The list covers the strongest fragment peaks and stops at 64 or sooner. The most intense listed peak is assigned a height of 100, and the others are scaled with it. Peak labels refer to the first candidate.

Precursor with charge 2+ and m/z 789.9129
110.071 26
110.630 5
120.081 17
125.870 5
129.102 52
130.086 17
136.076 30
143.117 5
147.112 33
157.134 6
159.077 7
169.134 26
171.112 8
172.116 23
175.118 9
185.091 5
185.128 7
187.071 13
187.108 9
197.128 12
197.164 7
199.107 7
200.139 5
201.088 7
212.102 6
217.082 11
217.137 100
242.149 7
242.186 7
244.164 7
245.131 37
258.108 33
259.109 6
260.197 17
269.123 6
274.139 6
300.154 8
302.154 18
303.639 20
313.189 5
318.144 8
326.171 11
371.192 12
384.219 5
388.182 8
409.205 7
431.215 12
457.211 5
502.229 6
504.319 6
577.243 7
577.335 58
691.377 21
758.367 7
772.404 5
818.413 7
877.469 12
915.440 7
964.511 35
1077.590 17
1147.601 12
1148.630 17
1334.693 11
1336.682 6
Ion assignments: 147.112 y_1 | 260.197 y_2 | 577.335 y_5 | 691.377 y_6 | 877.469 y_7 | 964.511 y_8 | 1077.590 y_9 | 1148.630 y_10 | 1334.693 y_12 | 245.131 b_2 | 302.154 b_3 | 502.229 b_5 | 129.102 y_1-H2O | 130.086 y_1-NH3 | 242.186 y_2-H2O | 217.137 a_2 | 143.117 LG-CO internal | 157.134 AL-CO internal | 159.077 GE-CO internal | 171.112 LG internal | 185.128 AL internal | 187.071 GE internal | 201.088 EA internal | 212.102 NP internal | 258.108 GEA internal | 269.123 NPG internal | 274.139 SK(cm) internal | 300.154 LGE internal | 318.144 PGY internal | 371.192 LGEA internal | 388.182 SK(cm)N internal | 136.076 imm. Y
Best match: MLGEALSK(cm)NPGYIK (likely)
Measured neutral mass: 1577.811 Da

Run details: Species in the dataset: Caenorhabditis elegans and Homo sapiens. The protease used was trypsin. Instrument: Q Exactive HF; fragmentation: HCD.